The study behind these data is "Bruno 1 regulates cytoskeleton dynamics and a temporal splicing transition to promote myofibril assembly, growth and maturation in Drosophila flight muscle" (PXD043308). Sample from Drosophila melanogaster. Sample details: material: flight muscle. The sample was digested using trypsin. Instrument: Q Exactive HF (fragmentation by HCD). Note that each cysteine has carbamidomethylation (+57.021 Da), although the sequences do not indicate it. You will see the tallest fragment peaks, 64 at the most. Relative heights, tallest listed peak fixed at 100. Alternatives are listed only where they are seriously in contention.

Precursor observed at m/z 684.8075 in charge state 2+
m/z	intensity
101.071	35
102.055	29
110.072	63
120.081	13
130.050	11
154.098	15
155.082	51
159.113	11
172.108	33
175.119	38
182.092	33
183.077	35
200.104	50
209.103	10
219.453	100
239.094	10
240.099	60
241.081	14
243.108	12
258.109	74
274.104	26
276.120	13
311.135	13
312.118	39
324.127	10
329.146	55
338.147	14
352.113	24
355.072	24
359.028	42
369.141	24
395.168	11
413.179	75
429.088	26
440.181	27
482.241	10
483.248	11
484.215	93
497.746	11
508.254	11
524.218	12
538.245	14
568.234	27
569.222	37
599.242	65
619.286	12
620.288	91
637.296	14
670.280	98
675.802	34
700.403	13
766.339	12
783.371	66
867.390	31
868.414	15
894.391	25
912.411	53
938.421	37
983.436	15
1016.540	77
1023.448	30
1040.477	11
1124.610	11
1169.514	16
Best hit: QAEQELADAHEQ - very strong, 99%
Mods: none; Calculated monoisotopic mass: 1367.5953 Da; Error: +3.7 ppm; Cleavages seen: 9 of 11; Termini: one end was not made by the enzyme
Fragment annotation:
a1: 101.071
imm. E: 102.055
imm. H: 110.072
y1-NH3: 130.050
a2: 172.108
b2-H2O: 182.092
b2-NH3: 183.077
b2: 200.104
internal AH: 209.103
y2-H2O: 258.109
y2: 276.120
b3-H2O: 311.135
b3-NH3: 312.118
b3: 329.146
internal AHE: 338.147
y3-H2O: 395.168
y3: 413.179
b4-NH3: 440.181
y4: 484.215
b10-H2O^2+: 538.245
b5-H2O: 568.234
b5-NH3: 569.222
y5: 599.242
y6: 670.280
p-H2O^2+: 675.802
y7-NH3: 766.339
y7: 783.371
b8-H2O: 867.390
y8-H2O: 894.391
y8: 912.411
b9-H2O: 938.421
y9-NH3: 1023.448
y9: 1040.477
y10: 1169.514